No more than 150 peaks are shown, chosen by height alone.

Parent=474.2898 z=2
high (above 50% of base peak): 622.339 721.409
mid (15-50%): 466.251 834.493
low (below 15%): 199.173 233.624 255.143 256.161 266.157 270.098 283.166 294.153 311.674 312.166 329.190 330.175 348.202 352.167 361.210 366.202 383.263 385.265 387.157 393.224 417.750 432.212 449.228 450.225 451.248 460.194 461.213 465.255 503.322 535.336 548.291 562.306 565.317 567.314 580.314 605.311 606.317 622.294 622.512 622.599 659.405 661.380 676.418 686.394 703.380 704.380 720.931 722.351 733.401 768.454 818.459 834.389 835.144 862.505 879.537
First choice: LLVGVHGPR (very strong, 99%)
PTMs: none | Calculated mass: 946.5712 Da | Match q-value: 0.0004 | Taxon: Mus musculus | Observed mass: 946.565 Da | Peptide ends: one end was not made by the enzyme
Fragment matches: 255.143 y2-NH3+, 283.166 y5++, 294.153 int. GVH, 311.674 y6++, 312.166 y3-NH3+, 329.190 y3+, 361.210 y7++, 383.263 b4+, 393.224 int. VGVH, 417.750 y8++, 449.228 y4-NH3+, 466.251 y4+, 548.291 y5-NH3+, 565.317 y5+, 605.311 y6-NH3+, 622.339 y6+, 676.418 b7+, 704.380 y7-NH3+, 721.409 y7+, 834.493 y8+

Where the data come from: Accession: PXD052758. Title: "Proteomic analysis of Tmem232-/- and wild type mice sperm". Biological source: Mus musculus. Sample details: material: sperm from caudal epididymis; time: 8 weeks old; multiplexed genotypes: Tmem232 knockout and wild type. The protein sample was treated with trypsin for digestion. The mass spectrometer used for acquisition was timsTOF Pro. Fragments with a clear isotope pattern were recalculated as singly charged ions.